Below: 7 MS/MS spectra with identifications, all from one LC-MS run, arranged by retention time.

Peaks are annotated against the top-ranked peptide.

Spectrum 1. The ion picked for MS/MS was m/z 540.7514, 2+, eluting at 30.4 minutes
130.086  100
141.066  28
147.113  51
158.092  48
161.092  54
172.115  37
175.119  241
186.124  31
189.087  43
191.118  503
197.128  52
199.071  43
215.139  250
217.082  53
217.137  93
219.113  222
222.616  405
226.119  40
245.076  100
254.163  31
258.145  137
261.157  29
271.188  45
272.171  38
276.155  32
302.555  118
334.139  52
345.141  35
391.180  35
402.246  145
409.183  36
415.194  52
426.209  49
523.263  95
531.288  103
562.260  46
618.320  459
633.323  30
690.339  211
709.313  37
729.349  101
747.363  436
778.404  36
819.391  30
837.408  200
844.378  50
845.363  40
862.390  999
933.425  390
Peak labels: 175.119 -> y1, 402.246 -> y3, 531.288 -> y4, 618.320 -> y5, 747.363 -> y6, 862.390 -> y7, 933.425 -> y8, 219.113 -> b2, 334.139 -> b3, 158.092 -> y1-NH3, 729.349 -> y6-H2O, 844.378 -> y7-H2O, 845.363 -> y7-NH3, 191.118 -> a2, 189.087 -> ES-CO internal, 199.071 -> ES-H2O internal, 217.082 -> ES internal, 245.076 -> DE internal, 345.141 -> SEQ internal
Peptide candidates:
1. FADESEQVR, probability 99%
PTMs: none
Precursor error: -0.1 ppm
Explained intensity: 63%
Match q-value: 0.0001
Organism: Cajanus cajan
Measured neutral mass: 1079.488 Da

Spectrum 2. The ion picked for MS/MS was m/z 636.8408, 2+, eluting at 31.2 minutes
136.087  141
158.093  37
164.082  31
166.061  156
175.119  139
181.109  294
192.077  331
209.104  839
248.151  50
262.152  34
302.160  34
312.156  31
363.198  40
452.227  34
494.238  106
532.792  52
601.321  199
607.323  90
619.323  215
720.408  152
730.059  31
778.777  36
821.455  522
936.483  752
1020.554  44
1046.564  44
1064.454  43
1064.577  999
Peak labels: 175.119 -> y1, 262.152 -> y2, 363.198 -> y3, 494.238 -> y4, 607.323 -> y5, 720.408 -> y6, 821.455 -> y7, 936.483 -> y8, 1064.577 -> y9, 532.792 -> y9²⁺, 601.321 -> y10²⁺, 209.104 -> b2, 452.227 -> b4, 158.093 -> y1-NH3, 1046.564 -> y9-H2O, 181.109 -> a2
Peptide candidates:
1. AHKDTLIMTSR, probability 99%
PTMs: none
Precursor error: +1.1 ppm
Explained intensity: 79%
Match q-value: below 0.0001
Organism: Cajanus cajan
Measured neutral mass: 1271.667 Da

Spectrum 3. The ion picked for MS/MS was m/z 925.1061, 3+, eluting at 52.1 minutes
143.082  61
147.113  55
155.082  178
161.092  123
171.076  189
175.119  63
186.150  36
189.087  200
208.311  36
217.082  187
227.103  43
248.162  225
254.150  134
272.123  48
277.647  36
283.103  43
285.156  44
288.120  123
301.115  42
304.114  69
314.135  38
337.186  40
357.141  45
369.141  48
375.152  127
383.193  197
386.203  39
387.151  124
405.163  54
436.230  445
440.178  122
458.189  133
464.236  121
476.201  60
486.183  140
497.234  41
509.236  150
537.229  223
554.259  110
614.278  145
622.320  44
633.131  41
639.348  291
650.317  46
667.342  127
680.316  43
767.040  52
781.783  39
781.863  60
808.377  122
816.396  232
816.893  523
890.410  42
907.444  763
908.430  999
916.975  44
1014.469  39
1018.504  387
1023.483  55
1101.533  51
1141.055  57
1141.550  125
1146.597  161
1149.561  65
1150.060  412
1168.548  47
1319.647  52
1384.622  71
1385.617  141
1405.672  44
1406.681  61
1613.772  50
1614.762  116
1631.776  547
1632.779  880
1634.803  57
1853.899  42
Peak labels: 147.113 -> y1, 248.162 -> y2, 464.236 -> y4, 680.316 -> y6, 808.377 -> y7, 1018.504 -> y9, 1146.597 -> y10, 1405.672 -> y13, 1631.776 -> y15, 816.396 -> y15²⁺, 1149.561 -> y22²⁺, 189.087 -> b2, 405.163 -> b4, 476.201 -> b5, 622.320 -> y11-H2O²⁺, 1613.772 -> y15-H2O, 1614.762 -> y15-NH3, 1014.469 -> y19-NH3²⁺, 1141.055 -> y22-NH3²⁺, 171.076 -> b2-H2O, 272.123 -> b3-H2O, 387.151 -> b4-H2O, 458.189 -> b5-H2O, 161.092 -> a2, 254.150 -> PGV internal, 283.103 -> ENG-H2O internal, 285.156 -> NGI internal, 288.120 -> TDA internal, 301.115 -> ENG internal, 304.114 -> STD internal, 314.135 -> PES internal, 375.152 -> STDA internal, 383.193 -> PGVE internal, 486.183 -> PESGD internal, 497.234 -> PGVEN internal, 554.259 -> PGVENG internal, 614.278 -> PESGDK internal, 1141.550 -> y22-NH3²⁺+i, 1406.681 -> y13+i, 1632.779 -> y15+i
Peptide candidates:
1. TSTDAPGVENGIPESGDKPLQTDTDTK, probability 90%
PTMs: none
Precursor error: +1.0 ppm
Explained intensity: 49%
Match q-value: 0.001
Organism: Cajanus cajan
Measured neutral mass: 2772.296 Da

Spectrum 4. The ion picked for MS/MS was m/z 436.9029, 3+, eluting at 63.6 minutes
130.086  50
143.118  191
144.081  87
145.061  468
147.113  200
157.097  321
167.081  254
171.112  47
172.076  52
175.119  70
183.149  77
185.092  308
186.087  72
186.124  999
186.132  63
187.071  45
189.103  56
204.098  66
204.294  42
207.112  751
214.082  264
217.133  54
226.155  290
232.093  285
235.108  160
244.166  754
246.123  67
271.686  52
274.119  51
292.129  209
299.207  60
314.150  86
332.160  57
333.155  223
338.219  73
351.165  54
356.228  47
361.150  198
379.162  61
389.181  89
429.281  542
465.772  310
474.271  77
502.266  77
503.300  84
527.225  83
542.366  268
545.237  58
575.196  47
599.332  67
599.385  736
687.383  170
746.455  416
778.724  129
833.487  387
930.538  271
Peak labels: 147.113 -> y1, 244.166 -> y2, 429.281 -> y4, 542.366 -> y5, 271.686 -> y5²⁺, 599.385 -> y6, 746.455 -> y7, 833.487 -> y8, 930.538 -> y9, 465.772 -> y9²⁺, 145.061 -> b2, 232.093 -> b3, 379.162 -> b4, 130.086 -> y1-NH3, 226.155 -> y2-H2O, 214.082 -> b3-H2O, 361.150 -> b4-H2O, 545.237 -> b6-H2O, 204.098 -> a3, 351.165 -> a4, 143.118 -> GL-CO internal, 157.097 -> PS-CO internal, 167.081 -> PS-H2O internal, 171.112 -> GL internal, 185.092 -> PS internal, 186.124 -> GK internal, 207.112 -> SF-CO internal, 235.108 -> SF internal, 274.119 -> GSF-H2O internal, 292.129 -> GSF internal, 299.207 -> LGK internal, 314.150 -> SFP-H2O internal, 332.160 -> SFP internal, 356.228 -> GLGK internal, 389.181 -> GSFP internal, 502.266 -> PSFGL internal
Peptide candidates:
1. SGSFPSFGLGKPK, probability 99%
PTMs: none
Precursor error: -0.4 ppm
Explained intensity: 85%
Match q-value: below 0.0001
Organism: Cajanus cajan
Measured neutral mass: 1307.687 Da

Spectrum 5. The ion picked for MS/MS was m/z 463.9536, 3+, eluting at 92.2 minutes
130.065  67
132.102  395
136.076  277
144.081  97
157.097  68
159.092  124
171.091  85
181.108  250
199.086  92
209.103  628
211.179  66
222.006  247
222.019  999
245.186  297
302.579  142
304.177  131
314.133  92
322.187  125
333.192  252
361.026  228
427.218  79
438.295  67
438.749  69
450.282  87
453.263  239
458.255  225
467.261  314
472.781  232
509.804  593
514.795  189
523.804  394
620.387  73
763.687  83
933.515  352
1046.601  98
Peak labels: 132.102 -> y1, 245.186 -> y2, 209.103 -> b2, 322.187 -> b3, 450.282 -> b4, 438.749 -> b8²⁺, 933.515 -> b9, 467.261 -> b9²⁺, 1046.601 -> b10, 523.804 -> b10²⁺, 304.177 -> b3-H2O, 458.255 -> b9-H2O²⁺, 514.795 -> b10-H2O²⁺, 181.108 -> a2, 314.133 -> PSE internal, 427.218 -> PSEL internal
Peptide candidates:
1. HALKPSELGLVLL, probability 99%
PTMs: none
Precursor error: -0.1 ppm
Explained intensity: 48%
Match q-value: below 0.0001
Measured neutral mass: 1388.839 Da

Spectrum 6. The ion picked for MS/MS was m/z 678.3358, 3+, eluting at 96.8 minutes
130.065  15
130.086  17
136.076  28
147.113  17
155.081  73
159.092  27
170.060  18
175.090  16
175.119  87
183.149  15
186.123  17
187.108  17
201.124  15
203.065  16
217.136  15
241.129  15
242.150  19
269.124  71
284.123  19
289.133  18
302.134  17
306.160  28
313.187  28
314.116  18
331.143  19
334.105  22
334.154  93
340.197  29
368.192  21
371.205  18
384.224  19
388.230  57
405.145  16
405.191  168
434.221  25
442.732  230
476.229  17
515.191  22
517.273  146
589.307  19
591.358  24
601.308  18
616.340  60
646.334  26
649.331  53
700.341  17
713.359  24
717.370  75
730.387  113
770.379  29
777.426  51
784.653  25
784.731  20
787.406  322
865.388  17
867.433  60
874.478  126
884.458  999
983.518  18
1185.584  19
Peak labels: 175.119 -> y1, 388.230 -> y3, 517.273 -> y4, 616.340 -> y5, 730.387 -> y6, 787.406 -> y7, 884.458 -> y8, 442.732 -> y8²⁺, 983.518 -> y9, 1185.584 -> y11, 334.154 -> b2, 405.191 -> b3, 646.334 -> b5, 717.370 -> b6, 371.205 -> y3-NH3, 713.359 -> y6-NH3, 770.379 -> y7-NH3, 867.433 -> y8-NH3, 434.221 -> y8-NH3²⁺, 700.341 -> b6-NH3, 306.160 -> a2, 155.081 -> PG internal, 203.065 -> SD internal, 242.150 -> LQ internal, 269.124 -> PGN internal, 284.123 -> SDV-H2O internal, 302.134 -> SDV internal, 313.187 -> ALQ internal, 331.143 -> QAM internal, 334.105 -> MSD internal, 368.192 -> VPGN internal, 384.224 -> ALQA internal, 405.145 -> AMSD internal, 159.092 -> immonium W
Peptide candidates:
1. WFALQAMSDVPGNVENVR, probability 99%
PTMs: none
Precursor error: +0.9 ppm
Explained intensity: 82%
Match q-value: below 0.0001
Organism: Cajanus cajan
Measured neutral mass: 2031.986 Da

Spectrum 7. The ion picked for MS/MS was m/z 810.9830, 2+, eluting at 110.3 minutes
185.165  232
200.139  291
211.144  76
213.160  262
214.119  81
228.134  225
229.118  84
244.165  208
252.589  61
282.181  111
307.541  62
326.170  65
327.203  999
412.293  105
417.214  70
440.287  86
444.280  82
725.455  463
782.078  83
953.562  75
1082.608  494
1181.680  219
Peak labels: 244.165 -> y2, 444.280 -> y4, 725.455 -> y7, 953.562 -> y9, 1082.608 -> y10, 1181.680 -> y11, 213.160 -> b2, 327.203 -> b3, 440.287 -> b4, 185.165 -> a2, 412.293 -> a4, 200.139 -> NL-CO internal, 211.144 -> PL internal, 214.119 -> VN internal, 228.134 -> NL internal, 229.118 -> VE internal, 282.181 -> PLA internal, 326.170 -> IDP internal
Peptide candidates:
1. IVNLVEIDPLASLPK, probability 99%
PTMs: none
Precursor error: +1.0 ppm
Explained intensity: 94%
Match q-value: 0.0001
Measured neutral mass: 1619.951 Da

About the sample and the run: Sample from Cajanus cajan. Experimental condition: material: leaf. Protein digestion was performed with trypsin. Spectra were acquired on Q Exactive HF.